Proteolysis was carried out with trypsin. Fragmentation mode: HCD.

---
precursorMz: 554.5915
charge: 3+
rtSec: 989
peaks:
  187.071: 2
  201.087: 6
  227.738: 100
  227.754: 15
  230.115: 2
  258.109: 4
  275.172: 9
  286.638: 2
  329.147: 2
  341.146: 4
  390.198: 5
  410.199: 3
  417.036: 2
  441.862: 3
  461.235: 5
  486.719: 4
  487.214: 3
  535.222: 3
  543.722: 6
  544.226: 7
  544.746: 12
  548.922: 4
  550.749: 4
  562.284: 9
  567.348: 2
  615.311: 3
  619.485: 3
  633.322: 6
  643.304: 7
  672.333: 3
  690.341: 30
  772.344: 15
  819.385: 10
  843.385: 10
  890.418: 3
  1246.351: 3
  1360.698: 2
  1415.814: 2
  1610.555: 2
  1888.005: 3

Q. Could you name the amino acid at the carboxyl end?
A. Lysine (K).

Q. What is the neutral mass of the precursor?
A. 1660.753 Da, which is the difference m/z − 1.00728 multiplied by 3.

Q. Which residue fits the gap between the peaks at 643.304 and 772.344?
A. The residue matching the gap of 129.040 is glutamate (E), residue mass 129.043.

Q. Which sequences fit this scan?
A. KEAGEGAEAEGATADGAK
Confidence: secure

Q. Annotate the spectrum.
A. 187.071 -> GE internal, 201.087 -> EA internal, 230.115 -> GAT internal, 258.109 -> EAG internal, 275.172 -> y_3+, 286.638 -> b_6++, 329.147 -> GAEA internal, 390.198 -> y_4+, 410.199 -> y_9++, 461.235 -> y_5+, 486.719 -> b_10++, 548.922 -> precursor-NH3+++, 550.749 -> b_12++, 562.284 -> y_6+, 615.311 -> y_7-H2O+, 633.322 -> y_7+, 643.304 -> b_7+, 672.333 -> y_8-H2O+, 690.341 -> y_8+, 772.344 -> b_8+, 819.385 -> y_9+, 843.385 -> b_9+, 890.418 -> y_10+

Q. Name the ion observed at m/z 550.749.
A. m/z 550.749 = b_12++; the first 12 residues (KEAGEGAEAEGA), charge 2+.

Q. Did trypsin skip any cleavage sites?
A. 1, after K1.